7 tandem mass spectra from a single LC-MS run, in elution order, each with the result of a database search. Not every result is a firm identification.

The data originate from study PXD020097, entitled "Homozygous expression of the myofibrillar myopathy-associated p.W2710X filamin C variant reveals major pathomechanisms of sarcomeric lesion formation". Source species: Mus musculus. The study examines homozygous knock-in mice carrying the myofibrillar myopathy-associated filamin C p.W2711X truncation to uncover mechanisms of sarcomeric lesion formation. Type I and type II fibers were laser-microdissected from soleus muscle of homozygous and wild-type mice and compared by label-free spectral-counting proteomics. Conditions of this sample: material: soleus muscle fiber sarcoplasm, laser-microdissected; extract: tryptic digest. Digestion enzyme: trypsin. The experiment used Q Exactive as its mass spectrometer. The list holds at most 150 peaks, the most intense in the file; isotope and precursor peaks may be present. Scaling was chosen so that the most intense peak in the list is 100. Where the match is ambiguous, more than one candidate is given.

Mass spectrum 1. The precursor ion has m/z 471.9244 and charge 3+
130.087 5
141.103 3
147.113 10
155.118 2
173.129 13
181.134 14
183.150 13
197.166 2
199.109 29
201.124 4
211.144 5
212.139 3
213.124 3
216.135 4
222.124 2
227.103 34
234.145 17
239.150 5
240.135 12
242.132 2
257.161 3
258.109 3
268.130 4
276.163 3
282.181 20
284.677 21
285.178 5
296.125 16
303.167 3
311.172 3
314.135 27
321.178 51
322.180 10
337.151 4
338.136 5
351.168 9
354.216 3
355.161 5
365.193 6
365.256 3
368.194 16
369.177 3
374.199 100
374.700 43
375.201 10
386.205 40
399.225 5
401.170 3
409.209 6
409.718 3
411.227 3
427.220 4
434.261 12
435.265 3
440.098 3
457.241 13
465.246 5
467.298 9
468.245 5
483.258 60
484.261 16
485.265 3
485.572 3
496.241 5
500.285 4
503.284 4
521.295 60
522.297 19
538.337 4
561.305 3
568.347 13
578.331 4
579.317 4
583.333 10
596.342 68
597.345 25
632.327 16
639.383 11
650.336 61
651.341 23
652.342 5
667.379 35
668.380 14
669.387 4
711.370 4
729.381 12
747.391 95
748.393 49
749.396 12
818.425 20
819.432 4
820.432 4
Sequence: KQEPIAPESISSK
Confidence: confident, 99%
Not ruled out: none
Monoisotopic mass: 1412.7511 Da | Share of listed intensity explained: 88% | Protein's organism: Mus musculus | Precursor neutral mass: 1412.751 Da
Fragment annotation: 130.087 [y1-NH3], 147.113 [y1], 173.129 [int(SI-CO)], 183.150 [int(PI-CO)], 199.109 [int(EP-CO)], 201.124 [int(SI)], 211.144 [int(PI)], 216.135 [y2-H2O], 227.103 [int(EP)], 234.145 [y2], 239.150 [b2-H2O], 240.135 [b2-NH3], 242.132 [b4^2], 257.161 [b2], 258.109 [int(QE)], 282.181 [int(PIA)], 296.125 [int(PES-H2O)], 303.167 [y3-H2O], 314.135 [int(PES)], 321.178 [y3], 322.180 [y3+i], 337.151 [int(QEP-H2O)], 355.161 [int(QEP)], 365.193 [y7-H2O^2], 368.194 [b3-H2O], 369.177 [b3-NH3], 374.199 [y7^2], 374.700 [y7^2+i], 375.201 [y7^2+2i], 386.205 [b3], 409.718 [y8^2], 411.227 [int(EPIA)], 427.220 [int(PESI)], 434.261 [y4], 435.265 [y4+i], 465.246 [b4-H2O], 468.245 [int(QEPI)], 483.258 [b4], 484.261 [b4+i], 485.265 [b4+2i], 503.284 [y5-H2O], 521.295 [y5], 522.297 [y5+i], 568.347 [a5], 578.331 [b5-H2O], 596.342 [b5], 597.345 [b5+i], 632.327 [y6-H2O], 639.383 [a6], 650.336 [y6], 651.341 [y6+i], 652.342 [y6+2i], 667.379 [b6], 668.380 [b6+i], 669.387 [b6+2i], 729.381 [y7-H2O], 747.391 [y7], 748.393 [y7+i], 749.396 [y7+2i], 818.425 [y8], 819.432 [y8+i], 820.432 [y8+2i]

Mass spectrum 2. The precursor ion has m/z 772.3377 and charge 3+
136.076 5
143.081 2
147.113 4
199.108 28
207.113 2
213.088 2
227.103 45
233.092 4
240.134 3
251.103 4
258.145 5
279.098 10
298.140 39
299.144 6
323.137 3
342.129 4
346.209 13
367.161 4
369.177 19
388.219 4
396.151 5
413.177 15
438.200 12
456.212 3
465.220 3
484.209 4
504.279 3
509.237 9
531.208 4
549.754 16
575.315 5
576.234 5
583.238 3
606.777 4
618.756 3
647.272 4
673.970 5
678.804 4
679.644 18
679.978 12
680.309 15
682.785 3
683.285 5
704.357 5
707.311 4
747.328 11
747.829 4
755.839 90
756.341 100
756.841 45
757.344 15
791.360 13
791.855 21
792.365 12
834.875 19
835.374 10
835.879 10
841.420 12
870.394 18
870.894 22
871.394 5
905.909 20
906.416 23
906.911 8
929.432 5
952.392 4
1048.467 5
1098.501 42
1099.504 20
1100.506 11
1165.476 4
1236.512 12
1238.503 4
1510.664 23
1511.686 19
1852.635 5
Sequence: YDPEAASAPGSGNPC(cam)HEASAAQK
Confidence: confident, 99%
Not ruled out: none
Monoisotopic mass: 2313.9920 Da | Share of listed intensity explained: 85% | Protein's organism: Homo sapiens | Precursor neutral mass: 2313.991 Da | Specificity: one end was not made by the enzyme
Fragment annotation: 136.076 [imm(Y)], 143.081 [int(AA)], 147.113 [y1], 199.108 [int(PE-CO)], 213.088 [int(DP)], 227.103 [int(PE)], 251.103 [a2], 258.145 [y2-NH3], 279.098 [b2], 298.140 [int(PEA)], 299.144 [int(PEA)+i], 342.129 [int(DPE)], 346.209 [y3], 369.177 [int(PEAA)], 413.177 [int(PGSGN)], 456.212 [int(PEAAS)], 504.279 [y5], 549.754 [y10^2], 575.315 [y6], 576.234 [b5], 606.777 [y11^2], 647.272 [b6], 678.804 [y13^2], 679.644 [y21^3], 679.978 [y21^3+i], 680.309 [y21^3+2i], 704.357 [y7], 707.311 [y14^2], 747.328 [y15-NH3^2], 747.829 [y15-NH3^2+i], 755.839 [y15^2], 756.341 [y15^2+i], 756.841 [y15^2+2i], 757.344 [y15^2+3i], 791.360 [y16^2], 791.855 [y16^2+i], 834.875 [y17^2], 835.374 [y17^2+i], 835.879 [y17^2+2i], 841.420 [y8], 870.394 [y18^2], 870.894 [y18^2+i], 871.394 [y18^2+2i], 905.909 [y19^2], 906.416 [y19^2+i], 906.911 [y19^2+2i], 1098.501 [y10], 1099.504 [y10+i], 1100.506 [y10+2i], 1510.664 [y15]

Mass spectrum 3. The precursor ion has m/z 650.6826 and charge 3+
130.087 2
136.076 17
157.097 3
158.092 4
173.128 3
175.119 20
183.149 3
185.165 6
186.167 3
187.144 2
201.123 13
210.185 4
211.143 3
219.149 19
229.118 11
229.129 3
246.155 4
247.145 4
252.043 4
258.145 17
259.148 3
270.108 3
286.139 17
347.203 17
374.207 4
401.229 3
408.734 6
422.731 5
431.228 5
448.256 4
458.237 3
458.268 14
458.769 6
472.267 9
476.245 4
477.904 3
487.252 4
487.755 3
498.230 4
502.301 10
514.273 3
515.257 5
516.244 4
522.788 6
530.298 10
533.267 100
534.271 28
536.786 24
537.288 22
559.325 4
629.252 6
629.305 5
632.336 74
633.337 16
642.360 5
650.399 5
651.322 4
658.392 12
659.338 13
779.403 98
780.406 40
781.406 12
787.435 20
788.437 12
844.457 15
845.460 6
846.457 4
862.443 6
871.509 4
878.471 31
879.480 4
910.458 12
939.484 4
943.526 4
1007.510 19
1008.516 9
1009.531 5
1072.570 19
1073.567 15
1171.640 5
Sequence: (cam)-VEKPLYGVEVFVGETAR
Confidence: likely, 75%
Not ruled out: none
Precursor neutral mass: 1949.026 Da
Fragment annotation: 136.076 [imm(Y)], 157.097 [b1], 158.092 [y1-NH3], 175.119 [y1], 183.149 [int(PL-CO)], 201.123 [int(VE-CO)], 211.143 [int(PL)], 229.118 [int(VE)], 229.129 [y2-NH3], 246.155 [y2], 247.145 [b4-H2O^2], 258.145 [a2], 259.148 [a2+i], 286.139 [b2], 347.203 [y3], 374.207 [int(PLY)], 422.731 [b7^2], 431.228 [y8-NH3^2], 458.237 [y4-H2O], 472.267 [b8^2], 476.245 [y4], 502.301 [int(KPLY)], 515.257 [y5-H2O], 516.244 [y5-NH3], 530.298 [int(PLYGV)], 533.267 [y5], 534.271 [y5+i], 536.786 [b9^2], 537.288 [b9^2+i], 632.336 [y6], 633.337 [y6+i], 659.338 [int(PLYGVE)], 779.403 [y7], 780.406 [y7+i], 781.406 [y7+2i], 787.435 [b6], 788.437 [b6+i], 844.457 [b7], 845.460 [b7+i], 846.457 [b7+2i], 878.471 [y8], 879.480 [y8+i], 943.526 [b8], 1007.510 [y9], 1008.516 [y9+i], 1072.570 [b9], 1073.567 [b9+i], 1171.640 [b10]

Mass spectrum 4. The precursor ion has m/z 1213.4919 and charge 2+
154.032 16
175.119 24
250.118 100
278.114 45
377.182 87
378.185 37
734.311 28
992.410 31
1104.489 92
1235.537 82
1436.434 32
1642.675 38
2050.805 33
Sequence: NYVYDEDEYMIQEEEWDR
Confidence: probable, 90%
Not ruled out: none
Monoisotopic mass: 2424.9692 Da | Share of listed intensity explained: 83% | Protein's organism: Mus musculus | Precursor neutral mass: 2424.969 Da | Specificity: one end was not made by the enzyme
Fragment annotation: 175.119 [y1], 250.118 [a2], 278.114 [b2], 377.182 [b3], 378.185 [b3+i], 734.311 [y5], 1104.489 [y8], 1235.537 [y9], 1642.675 [y12]

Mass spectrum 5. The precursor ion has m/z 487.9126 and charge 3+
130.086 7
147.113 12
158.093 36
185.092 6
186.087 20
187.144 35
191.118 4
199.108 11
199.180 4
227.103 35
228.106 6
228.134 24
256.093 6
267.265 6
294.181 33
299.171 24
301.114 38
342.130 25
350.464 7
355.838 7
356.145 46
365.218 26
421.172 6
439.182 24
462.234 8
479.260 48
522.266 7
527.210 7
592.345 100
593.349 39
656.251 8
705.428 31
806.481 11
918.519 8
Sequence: (cam)-GADPEETILNAFK
Confidence: likely, 75%
Not ruled out: none
Precursor neutral mass: 1460.716 Da
Fragment annotation: 130.086 [y1-NH3], 147.113 [y1], 158.093 [a2], 186.087 [b2], 199.108 [int(PE-CO)], 227.103 [int(PE)], 228.106 [int(PE)+i], 228.134 [int(LN)], 294.181 [y2], 299.171 [int(LNA)], 301.114 [b3], 342.130 [int(DPE)], 356.145 [int(PEE)], 365.218 [y3], 462.234 [y4-NH3], 479.260 [y4], 527.210 [b5], 592.345 [y5], 593.349 [y5+i], 656.251 [b6], 705.428 [y6], 806.481 [y7]

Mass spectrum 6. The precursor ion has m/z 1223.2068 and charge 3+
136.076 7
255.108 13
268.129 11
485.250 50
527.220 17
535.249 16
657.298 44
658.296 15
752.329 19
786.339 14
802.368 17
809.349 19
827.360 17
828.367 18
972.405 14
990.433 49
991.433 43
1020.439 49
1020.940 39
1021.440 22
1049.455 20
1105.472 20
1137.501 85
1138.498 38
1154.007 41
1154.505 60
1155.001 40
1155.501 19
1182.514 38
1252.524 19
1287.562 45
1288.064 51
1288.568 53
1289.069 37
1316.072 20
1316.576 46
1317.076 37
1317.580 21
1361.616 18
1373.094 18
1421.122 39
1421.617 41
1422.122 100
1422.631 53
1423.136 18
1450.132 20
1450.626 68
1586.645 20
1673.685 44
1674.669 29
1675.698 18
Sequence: GSQGSQGPAGPP(ox)GPP(ox)GPP(ox)GPP(ox)GVSGGGYDFGFEGDFYR
Confidence: unlikely, 30%
Not ruled out: none
Precursor neutral mass: 3666.599 Da
Fragment annotation: 136.076 [imm(Y)], 255.108 [b3-H2O], 268.129 [int(GPP(ox))], 485.250 [y3], 527.220 [b6-H2O], 535.249 [int(PP(ox)GPP(ox)G)], 657.298 [y5], 658.296 [y5+i], 752.329 [b9-H2O], 786.339 [y6], 809.349 [b10-H2O], 827.360 [b10], 990.433 [y8], 991.433 [y8+i], 1020.439 [y19^2], 1020.940 [y19^2+i], 1021.440 [y19^2+2i], 1105.472 [y21^2], 1137.501 [y9], 1138.498 [y9+i], 1154.007 [y22^2], 1154.505 [y22^2+i], 1155.001 [y22^2+2i], 1155.501 [y22^2+3i], 1182.514 [y23^2], 1252.524 [y10], 1287.562 [y25^2], 1288.064 [y25^2+i], 1288.568 [y25^2+2i], 1289.069 [y25^2+3i], 1316.072 [y26^2], 1316.576 [y26^2+i], 1317.076 [y26^2+2i], 1317.580 [y26^2+3i], 1361.616 [b16], 1421.122 [y28^2], 1421.617 [y28^2+i], 1422.122 [y28^2+2i], 1422.631 [y28^2+3i], 1586.645 [y14], 1673.685 [y15]

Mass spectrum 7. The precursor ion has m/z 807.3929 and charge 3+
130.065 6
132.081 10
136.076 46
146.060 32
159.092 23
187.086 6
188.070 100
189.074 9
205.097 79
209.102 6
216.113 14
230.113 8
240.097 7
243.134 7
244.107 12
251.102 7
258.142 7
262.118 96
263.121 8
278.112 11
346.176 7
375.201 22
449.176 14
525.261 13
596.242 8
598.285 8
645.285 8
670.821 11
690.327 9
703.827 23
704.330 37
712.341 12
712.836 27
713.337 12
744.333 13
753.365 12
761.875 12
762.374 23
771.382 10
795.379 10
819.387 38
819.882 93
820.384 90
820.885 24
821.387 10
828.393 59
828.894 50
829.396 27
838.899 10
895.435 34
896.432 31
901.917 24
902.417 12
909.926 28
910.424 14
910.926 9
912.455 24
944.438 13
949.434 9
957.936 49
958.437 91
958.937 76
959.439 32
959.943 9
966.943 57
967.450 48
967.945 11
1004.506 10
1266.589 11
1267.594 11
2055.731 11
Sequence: QEAHFSLVHYAGTVDYNILGW
Confidence: probable, 90%
Not ruled out: none
Monoisotopic mass: 2419.1597 Da | Share of listed intensity explained: 77% | Protein's organism: Mus musculus | Precursor neutral mass: 2419.157 Da | Specificity: one end was not made by the enzyme
Fragment annotation: 136.076 [imm(Y)], 159.092 [imm(W)], 187.086 [y1-H2O], 205.097 [y1], 209.102 [int(AH)], 230.113 [a2], 240.097 [b2-H2O], 244.107 [y2-H2O], 258.142 [int(GTV)], 262.118 [y2], 263.121 [y2+i], 278.112 [int(YN)], 375.201 [y3], 449.176 [b4-NH3], 525.261 [b9^2], 596.242 [b5-NH3], 598.285 [b10-NH3^2], 670.821 [b12^2], 712.341 [b13-H2O^2], 712.836 [b13-NH3^2], 713.337 [b13-NH3^2+i], 761.875 [b14-H2O^2], 795.379 [b7-H2O], 819.387 [b15-H2O^2], 819.882 [b15-NH3^2], 820.384 [b15-NH3^2+i], 820.885 [b15-NH3^2+2i], 821.387 [b15-NH3^2+3i], 828.393 [b15^2], 828.894 [b15^2+i], 829.396 [b15^2+2i], 895.435 [b8-NH3], 896.432 [b8-NH3+i], 909.926 [b16^2], 910.424 [b16^2+i], 910.926 [b16^2+2i], 912.455 [b8], 957.936 [b17-H2O^2], 958.437 [b17-NH3^2], 958.937 [b17-NH3^2+i], 959.439 [b17-NH3^2+2i], 959.943 [b17-NH3^2+3i], 966.943 [b17^2], 967.450 [b17^2+i], 967.945 [b17^2+2i], 1266.589 [b11-NH3], 1267.594 [b11-NH3+i]